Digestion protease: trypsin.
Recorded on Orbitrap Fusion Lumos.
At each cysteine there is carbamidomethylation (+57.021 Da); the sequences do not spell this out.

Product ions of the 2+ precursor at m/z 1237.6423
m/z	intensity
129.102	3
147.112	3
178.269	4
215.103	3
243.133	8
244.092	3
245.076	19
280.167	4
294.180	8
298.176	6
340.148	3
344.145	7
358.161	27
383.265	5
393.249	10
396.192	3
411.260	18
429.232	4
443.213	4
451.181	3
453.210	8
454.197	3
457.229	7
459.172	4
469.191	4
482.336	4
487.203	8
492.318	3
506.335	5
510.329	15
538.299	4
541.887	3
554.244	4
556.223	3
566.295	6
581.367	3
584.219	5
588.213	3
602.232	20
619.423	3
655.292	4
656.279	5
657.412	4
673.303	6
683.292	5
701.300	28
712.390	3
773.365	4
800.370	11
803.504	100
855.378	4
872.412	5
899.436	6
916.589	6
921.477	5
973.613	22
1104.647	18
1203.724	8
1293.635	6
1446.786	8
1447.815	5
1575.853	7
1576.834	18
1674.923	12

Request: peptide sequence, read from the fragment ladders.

From precursor m/z 1237.6423 and charge 2+, the neutral mass comes to 2473.270 Da.

y series, C-terminal residue first, counted from water plus a proton (19.018):
y1 147.112: +128.094 = K
y2 294.180: +147.068 = F
y3 393.249: +99.069 = V
y4 506.335: +113.086 = L/I
y5 619.423: +113.088 = L/I
y7 803.504: +184.081 = a gap that fits P + S (order open)
y8 916.589: +113.085 = L/I
y9 973.613: +57.024 = G
y10 1104.647: +131.034 = M
y11 1203.724: +99.077 = V
y(n) 1575.853: +372.129 = unidentified residues
y(n) 1674.923: +99.070 = V
End of the y ladder to MH+: 799.35 = unidentified residues

b series from the N-terminal end, starting value H+ (1.007):
b2 245.076: +244.069 = a gap that fits D + E, or M(+15.99) + P (order open)
b3 358.161: +113.085 = L/I
b4 487.203: +129.042 = E
b5 602.232: +115.029 = D
b6 701.300: +99.068 = V
b7 800.370: +99.070 = V
b8 899.436: +99.066 = V

Together the steps give [244.069 Da]LEDVVV[372.129 Da]VMGL[184.081 Da]LLVFK, with each open stretch written as its mass. L = Leu or Ile.

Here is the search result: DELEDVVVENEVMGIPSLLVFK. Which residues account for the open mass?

DE weighs 244.070, for the gap of 244.069.
ENE weighs 372.128, for the gap of 372.129.
PS weighs 184.085, for the gap of 184.081.
The whole peptide comes to 2473.266 Da, against 2473.270 measured.

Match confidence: 99%
Ion assignments:
ion	m/z
y1-18	129.102
y1	147.112
int DV	215.103
int EL	243.133
int EN	244.092
b2	245.076
int IPS-18	280.167
y2	294.180
int IPS	298.176
b3-18	340.148
int EDV	344.145
b3	358.161
y3	393.249
int IPSL	411.260
int EDVV	443.213
int LEDV	457.229
b4-18	469.191
b4	487.203
y4	506.335
int PSLLV	510.329
b5-18	584.219
b5	602.232
y5	619.423
a6	673.303
b6-18	683.292
b6	701.300
b7	800.370
y7	803.504
b8	899.436
y8	916.589
y9	973.613
y10	1104.647
y11	1203.724
y13	1446.786
y14	1575.853
y15	1674.923